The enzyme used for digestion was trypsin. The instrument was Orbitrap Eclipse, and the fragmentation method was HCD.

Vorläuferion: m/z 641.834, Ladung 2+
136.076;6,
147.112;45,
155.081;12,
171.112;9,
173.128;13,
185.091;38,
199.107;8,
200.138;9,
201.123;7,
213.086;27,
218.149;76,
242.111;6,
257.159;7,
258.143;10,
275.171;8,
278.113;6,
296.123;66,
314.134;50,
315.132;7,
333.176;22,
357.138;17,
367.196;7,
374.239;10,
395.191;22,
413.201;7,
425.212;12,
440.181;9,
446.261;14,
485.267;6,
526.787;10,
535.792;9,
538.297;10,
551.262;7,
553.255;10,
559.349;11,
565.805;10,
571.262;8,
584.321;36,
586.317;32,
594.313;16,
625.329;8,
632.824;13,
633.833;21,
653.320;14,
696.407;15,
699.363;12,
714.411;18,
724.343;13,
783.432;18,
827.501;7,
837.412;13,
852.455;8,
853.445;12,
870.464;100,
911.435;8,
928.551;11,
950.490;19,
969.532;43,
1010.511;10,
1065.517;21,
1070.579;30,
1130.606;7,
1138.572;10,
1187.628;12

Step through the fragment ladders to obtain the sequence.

For the precursor at m/z 641.834 in charge state 2+, the neutral mass is 1281.653 Da.

y series (read from the C-terminus; start 19.018, water plus a proton):
y1 147.112: +128.094 = K
y2 218.149: +71.037 = A
y3 333.176: +115.027 = D
y4 446.261: +113.085 = L/I
y6 696.407: +250.146 = a gap that fits H + L/I (order open)
y7 783.432: +87.025 = S
y8 870.464: +87.032 = S
y9 969.532: +99.068 = V
y10 1070.579: +101.047 = T
The last y ion falls 212.08 short of MH+, which corresponds to a gap that fits D + P (order open)

Take a proton (1.007) as the start and read the b series from the N-terminus:
b2 213.086: +212.079 = a gap that fits D + P (order open)
b3 314.134: +101.048 = T
b4 413.201: +99.067 = V
b? 837.412: +424.211 = a gap (residues unknown)
b? 950.490: +113.078 = L/I
b? 1065.517: +115.027 = D
End of the b ladder to MH+ - H2O: 199.13 = a gap that fits A + K (order open)

These singly charged ions give only part of the sequence: (212.079 Da)TVSS(250.146 Da)LDAK. Mass does not tell L from I, so L stands for either.

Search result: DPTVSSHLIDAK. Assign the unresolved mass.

212.079 = DP (calculated 212.080)
250.146 = HL (calculated 250.143)
Calculated mass 1281.656 Da; observed 1281.653 Da.

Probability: 99%
Assigned peaks: y(1) at 147.112 | internal-PT-CO at 171.112 | a(2) at 185.091 | internal-PT at 199.107 | y(2)-H2O at 200.138 | y(2)-NH3 at 201.123 | b(2) at 213.086 | y(2) at 218.149 | b(3)-H2O at 296.123 | b(3) at 314.134 | y(3) at 333.176 | b(4)-H2O at 395.191 | b(4) at 413.201 | internal-SSHL at 425.212 | y(4) at 446.261 | y(9)^2 at 485.267 | y(10)-H2O^2 at 526.787 | y(10)^2 at 535.792 | y(11)^2 at 584.321 | prec-H2O^2 at 632.824 | y(6) at 696.407 | y(7) at 783.432 | b(8) at 837.412 | y(8)-H2O at 852.455 | y(8)-NH3 at 853.445 | y(8) at 870.464 | b(9) at 950.490 | y(9) at 969.532 | b(10) at 1065.517 | y(10) at 1070.579